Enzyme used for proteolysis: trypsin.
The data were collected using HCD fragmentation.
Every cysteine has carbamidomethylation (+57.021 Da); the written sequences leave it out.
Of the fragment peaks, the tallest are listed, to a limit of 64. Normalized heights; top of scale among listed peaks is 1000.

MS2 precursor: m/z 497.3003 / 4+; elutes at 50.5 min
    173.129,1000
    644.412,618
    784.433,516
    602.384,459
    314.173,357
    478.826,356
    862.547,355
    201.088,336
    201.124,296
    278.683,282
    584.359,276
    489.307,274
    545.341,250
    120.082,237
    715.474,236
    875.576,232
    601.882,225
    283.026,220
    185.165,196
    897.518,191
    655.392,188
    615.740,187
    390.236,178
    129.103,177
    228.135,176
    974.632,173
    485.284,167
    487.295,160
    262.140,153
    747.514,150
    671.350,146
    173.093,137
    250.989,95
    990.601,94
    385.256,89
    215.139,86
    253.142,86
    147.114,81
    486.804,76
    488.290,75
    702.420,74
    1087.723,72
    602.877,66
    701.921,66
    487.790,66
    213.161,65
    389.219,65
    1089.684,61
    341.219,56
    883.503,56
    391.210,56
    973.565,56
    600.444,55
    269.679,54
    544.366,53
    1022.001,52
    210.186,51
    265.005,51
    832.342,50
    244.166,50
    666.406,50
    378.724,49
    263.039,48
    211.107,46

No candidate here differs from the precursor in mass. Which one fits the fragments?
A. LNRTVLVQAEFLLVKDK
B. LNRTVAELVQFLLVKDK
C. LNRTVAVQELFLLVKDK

Option: B; peptide: LNRTVAELVQFLLVKDK.

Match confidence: high
Ions assigned:
internal-TV-CO: 173.129
b7: 784.433
y5: 602.384
internal-AEL: 314.173
y7: 862.547
internal-AE: 201.088
internal-TV: 201.124
b5: 584.359
y4: 489.307
y9++: 545.341
immonium F: 120.082
y6: 715.474
y10++: 601.882
internal-LV-CO: 185.165
b8: 897.518
b6: 655.392
y3: 390.236
y1-H2O: 129.103
b2: 228.135
b4: 485.284
y8-NH3++: 487.295
y2: 262.140
internal-AE-CO: 173.093
y8: 990.601
y1: 147.114
y8-H2O++: 486.804
internal-LVQF: 488.290
y12++ isotope: 702.420
y12++: 701.921
internal-LV: 213.161
internal-QFL: 389.219
internal-LVQ: 341.219
y11++: 666.406
b2-NH3: 211.107